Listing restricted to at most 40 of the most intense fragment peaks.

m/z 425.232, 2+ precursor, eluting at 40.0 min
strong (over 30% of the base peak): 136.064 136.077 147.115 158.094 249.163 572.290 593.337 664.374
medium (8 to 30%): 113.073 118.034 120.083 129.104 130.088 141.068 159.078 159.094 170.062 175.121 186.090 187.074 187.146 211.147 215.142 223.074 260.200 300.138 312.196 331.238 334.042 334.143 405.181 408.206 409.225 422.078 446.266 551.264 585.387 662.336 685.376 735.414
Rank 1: NAAFN(deam)ALK
Match probability: 99%
Other contenders: -
Modified residues: deamidation on N5; Explained intensity: 41%; Bonds covered: 7 of 7; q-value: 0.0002; Neutral mass: 848.449 Da; Order not shown by the fragments: none
Fragment annotation:
120.083	immonium F
129.104	y1-H2O
130.088	y1-NH3
147.115	y1
158.094	a2
186.090	b2
260.200	y2
331.238	y3
334.143	AFN(deam) internal
405.181	AAFN(deam) internal
446.266	y4
593.337	y5
664.374	y6
735.414	y7

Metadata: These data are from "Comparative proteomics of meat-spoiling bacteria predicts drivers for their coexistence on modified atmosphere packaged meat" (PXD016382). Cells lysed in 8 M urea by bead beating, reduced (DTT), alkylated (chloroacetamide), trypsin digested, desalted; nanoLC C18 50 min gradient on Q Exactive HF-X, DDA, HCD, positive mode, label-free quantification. Conditions of this sample: material: bacterial cells; medium: meat simulation medium; time: exponential growth phase. The digest was prepared with trypsin. Spectra were acquired by HCD fragmentation; the instrument was Q Exactive HF-X.